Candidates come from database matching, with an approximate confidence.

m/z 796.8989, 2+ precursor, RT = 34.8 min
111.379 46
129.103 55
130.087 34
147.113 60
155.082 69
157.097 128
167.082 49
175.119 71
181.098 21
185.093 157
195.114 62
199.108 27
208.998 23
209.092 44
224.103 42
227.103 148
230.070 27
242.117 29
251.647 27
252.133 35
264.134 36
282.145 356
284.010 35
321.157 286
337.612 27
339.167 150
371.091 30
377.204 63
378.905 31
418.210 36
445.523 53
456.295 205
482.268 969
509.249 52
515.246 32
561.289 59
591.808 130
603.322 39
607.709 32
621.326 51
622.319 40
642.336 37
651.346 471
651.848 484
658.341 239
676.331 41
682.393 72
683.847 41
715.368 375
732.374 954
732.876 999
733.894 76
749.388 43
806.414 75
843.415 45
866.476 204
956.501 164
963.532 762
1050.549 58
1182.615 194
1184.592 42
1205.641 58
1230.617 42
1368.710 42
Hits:
- [Acetyl]-SPPSPELQGPPSTEK (firm, 99%)
Error: +6.5 ppm | Bond coverage: 10 of 14 | Order not fixed by the main ion series: P3-S4, P5-E6, P11-S12, T13-E14
Fragment matches: 732.876 y(14)++ isotope; 732.374 y(14)++; 715.368 y(7); 282.145 int(PPS); 658.341 y(6); 1182.615 y(11); 956.501 y(9); 339.167 int(GPPS); 227.103 b(2); 591.808 y(11)++; 377.204 y(3); 147.113 y(1); 561.289 y(5); 129.103 y(1)-H2O; 621.326 int(PPSPEL); 843.415 y(8); 209.092 b(2)-H2O; 683.847 y(13)++; 622.319 int(PELQGP); 264.134 int(PPS-H2O); 252.133 int(GPP); 130.087 y(1)-NH3; 199.108 a(2)

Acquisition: The sample was sourced from Homo sapiens. Protease used: trypsin. Fragmentation = HCD.